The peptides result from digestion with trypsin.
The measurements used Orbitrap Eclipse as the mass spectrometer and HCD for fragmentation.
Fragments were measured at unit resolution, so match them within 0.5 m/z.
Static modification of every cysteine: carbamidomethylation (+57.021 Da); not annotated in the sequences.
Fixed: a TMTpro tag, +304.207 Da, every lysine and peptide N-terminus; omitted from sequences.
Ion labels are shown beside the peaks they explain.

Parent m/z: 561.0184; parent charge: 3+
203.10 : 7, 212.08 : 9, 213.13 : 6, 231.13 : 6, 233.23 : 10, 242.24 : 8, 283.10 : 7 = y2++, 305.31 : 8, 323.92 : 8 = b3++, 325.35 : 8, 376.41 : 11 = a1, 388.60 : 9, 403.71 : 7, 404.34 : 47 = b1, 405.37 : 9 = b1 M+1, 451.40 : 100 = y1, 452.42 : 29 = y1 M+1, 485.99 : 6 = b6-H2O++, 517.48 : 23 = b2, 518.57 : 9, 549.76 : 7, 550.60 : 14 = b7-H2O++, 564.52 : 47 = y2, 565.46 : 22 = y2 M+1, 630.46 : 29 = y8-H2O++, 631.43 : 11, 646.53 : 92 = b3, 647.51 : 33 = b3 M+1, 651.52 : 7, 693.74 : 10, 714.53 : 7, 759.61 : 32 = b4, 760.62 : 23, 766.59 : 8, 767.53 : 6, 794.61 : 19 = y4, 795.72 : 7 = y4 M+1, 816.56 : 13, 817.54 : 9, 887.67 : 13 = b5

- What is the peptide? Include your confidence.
  VLELQTELK
Confidence: 99%

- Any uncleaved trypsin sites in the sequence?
  The peptide contains none.

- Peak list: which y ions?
  y1, y2 and y4.

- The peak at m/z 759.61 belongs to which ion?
  m/z: 759.61 | Ion: b4 | Description: the first 4 residues (VLEL), charge 1+

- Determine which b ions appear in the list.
  b1, b2, b3, b4 and b5.